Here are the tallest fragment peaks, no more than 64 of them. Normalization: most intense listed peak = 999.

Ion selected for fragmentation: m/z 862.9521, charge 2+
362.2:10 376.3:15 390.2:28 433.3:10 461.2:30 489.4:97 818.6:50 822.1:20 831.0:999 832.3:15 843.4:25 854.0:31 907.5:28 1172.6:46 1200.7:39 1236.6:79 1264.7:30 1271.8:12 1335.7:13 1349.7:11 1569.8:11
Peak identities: 362.2 [a1] | 376.3 [y1] | 390.2 [b1] | 433.3 [a2] | 461.2 [b2] | 489.4 [y2] | 818.6 [y5] | 854.0 [precursor-H2O++] | 907.5 [b6] | 1236.6 [b9] | 1264.7 [y9] | 1335.7 [y10] | 1349.7 [b10]
Plausible peptides:
1. (tmt)-C(cam)APM(ox)SDLTDLK(tmt) (confident)
Modifications: a TMT 6/10/11-plex tag on the N-terminus, carbamidomethylation on C1, oxidation on M4 and a TMT 6/10/11-plex tag on K11
Chemical formula: C67[13C]8H127N15[15N]2O24S2
Monoisotopic mass: 1723.8890 Da
Precursor error: +0.4 ppm
Share of listed intensity explained: 27%
Bond coverage: 5 of 10
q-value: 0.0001
Source protein: Proliferation marker protein Ki-67 (MKI67, P46013)
Neutral mass: 1723.890 Da

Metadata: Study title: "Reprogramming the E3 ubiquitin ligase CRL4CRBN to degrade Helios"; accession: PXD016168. The sample material stems from Homo sapiens. The sample: run type: fraction series; strain: Jurkat; material: cells; health: T-cell acute lymphoblastic leukemia cell line; time: 4 hours; tmt channels: vehicle (DMSO) x3, ALV1 1 µM, ALV2 1 µM; fraction: 8. Digestion protease: trypsin. Fragmentation: CID; instrument: Orbitrap Fusion Lumos. Fragment m/z values are accurate only to about 0.5.